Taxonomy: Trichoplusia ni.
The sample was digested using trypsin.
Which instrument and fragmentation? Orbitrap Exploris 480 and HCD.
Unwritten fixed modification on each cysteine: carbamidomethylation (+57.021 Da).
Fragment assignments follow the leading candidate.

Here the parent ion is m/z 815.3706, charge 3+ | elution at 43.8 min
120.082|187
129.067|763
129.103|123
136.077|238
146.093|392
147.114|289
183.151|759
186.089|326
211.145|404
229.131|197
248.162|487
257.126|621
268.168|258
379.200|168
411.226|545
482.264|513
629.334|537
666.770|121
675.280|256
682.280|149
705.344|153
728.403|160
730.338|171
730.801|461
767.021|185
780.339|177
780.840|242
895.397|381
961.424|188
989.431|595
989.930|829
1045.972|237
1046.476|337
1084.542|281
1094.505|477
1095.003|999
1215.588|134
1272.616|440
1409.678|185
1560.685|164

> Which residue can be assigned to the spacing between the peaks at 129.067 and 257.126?
The gap amounts to 128.059; the matching residue is glutamine (Q) at residue mass 128.059.

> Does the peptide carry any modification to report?
No, none to report.

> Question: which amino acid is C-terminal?
Lysine (K).

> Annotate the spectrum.
147.114 = y1 +K | 248.162 = y2 +T | 411.226 = y3 +Y | 482.264 = y4 +A | 629.334 = y5 +F | 728.403 = y6 +V | 1084.542 = y10 | 1215.588 = y11 +M | 1272.616 = y12 +G | 1409.678 = y13 +H | 705.344 = y13^2 | 895.397 = y16^2 +GYC | 989.431 = y18^2 +GM | 1045.972 = y19^2 +L | 1094.505 = y20^2 +P | 129.067 = b2 +AG | 257.126 = b3 +Q | 129.103 = y1-18 | 229.131 = a3 | 183.151 = internal PL-28 | 186.089 = internal GQ | 211.145 = internal PL | 268.168 = internal PLG | 120.082 = imm(F) | 136.077 = imm(Y) | 989.930 = y18^2 isotope | 1046.476 = y19^2 isotope | 1095.003 = y20^2 isotope

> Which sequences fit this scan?
AGQPLGMGYCHGMGGNQVFAYTK (99%)

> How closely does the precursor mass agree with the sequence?
Calculated m/z: 815.3697; error: +1.2 ppm.